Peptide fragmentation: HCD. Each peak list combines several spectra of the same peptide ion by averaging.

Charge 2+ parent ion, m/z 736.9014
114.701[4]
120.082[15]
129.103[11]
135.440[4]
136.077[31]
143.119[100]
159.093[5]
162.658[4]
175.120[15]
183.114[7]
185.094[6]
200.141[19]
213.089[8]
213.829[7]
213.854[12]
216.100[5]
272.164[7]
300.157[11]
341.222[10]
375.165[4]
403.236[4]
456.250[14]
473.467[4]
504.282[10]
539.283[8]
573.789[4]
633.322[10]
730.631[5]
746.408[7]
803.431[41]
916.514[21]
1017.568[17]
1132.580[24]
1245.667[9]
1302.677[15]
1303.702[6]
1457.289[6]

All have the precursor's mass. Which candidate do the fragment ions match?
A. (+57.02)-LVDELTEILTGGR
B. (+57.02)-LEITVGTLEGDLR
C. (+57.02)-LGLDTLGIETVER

(+57.02)-LGLDTLGIETVER, option C. Ion types: b and y; matched: 2 for A, 5 for B and 13 for C.

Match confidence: 0.99
Peak annotations: a1 = 143.119 | y1 = 175.120 | a2 = 200.141 | int. TLG = 272.164 | int. GIE = 300.157 | b3 = 341.222 | y3 = 403.236 | b4 = 456.250 | y4 = 504.282 | b5-H2O = 539.283 | y5 = 633.322 | y6 = 746.408 | y7 = 803.431 | y8 = 916.514 | y9 = 1017.568 | y10 = 1132.580 | y11 = 1245.667 | y12 = 1302.677 | y12 M+1 = 1303.702